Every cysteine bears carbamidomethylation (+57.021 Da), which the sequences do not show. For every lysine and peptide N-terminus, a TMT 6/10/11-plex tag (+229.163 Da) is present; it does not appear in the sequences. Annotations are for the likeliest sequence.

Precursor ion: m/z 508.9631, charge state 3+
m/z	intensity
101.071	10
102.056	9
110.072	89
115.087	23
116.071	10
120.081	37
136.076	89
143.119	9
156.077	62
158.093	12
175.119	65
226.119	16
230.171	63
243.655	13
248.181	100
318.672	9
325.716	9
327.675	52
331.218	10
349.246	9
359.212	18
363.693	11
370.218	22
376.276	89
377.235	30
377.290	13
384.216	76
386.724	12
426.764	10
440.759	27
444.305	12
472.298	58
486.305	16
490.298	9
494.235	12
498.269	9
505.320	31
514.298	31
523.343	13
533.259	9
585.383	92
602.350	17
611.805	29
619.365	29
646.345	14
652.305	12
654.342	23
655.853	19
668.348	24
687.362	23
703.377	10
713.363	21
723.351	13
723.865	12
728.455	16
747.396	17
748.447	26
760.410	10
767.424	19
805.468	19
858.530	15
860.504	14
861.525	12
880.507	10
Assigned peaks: 376.276 y1, 505.320 y2, 619.365 y3, 359.212 b1, 472.298 b2, 585.383 b3, 748.447 b4, 805.468 b5, 703.377 y4-NH3, 760.410 y5-NH3, 331.218 a1, 444.305 a2, 102.056 imm(E), 136.076 imm(Y), 230.171 cleaved tag
Best candidate: EILYGTNEK
Conf.: 99%
Other contenders: -
Modifications: only the fixed ones; Molecular formula: C63[13C]8H115N13[15N]2O21; Calculated monoisotopic mass: 1523.8601 Da; Backbone bonds with an ion: 8 of 8; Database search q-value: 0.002; Protein match: Calcium binding protein 39 (Cab39, A0A0G2JZH0); Measured neutral mass: 1523.867 Da; Residues the ladder does not order: none

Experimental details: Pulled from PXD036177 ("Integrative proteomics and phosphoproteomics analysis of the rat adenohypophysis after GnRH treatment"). The sample comes from Rattus norvegicus. Experimental condition: material: adenohypophysis; multiplexed conditions: negative control and GnRH (gonadorelin) treated. Digestion protease: trypsin. The peptide ions were fragmented by HCD; the mass spectrometer was Q Exactive HF.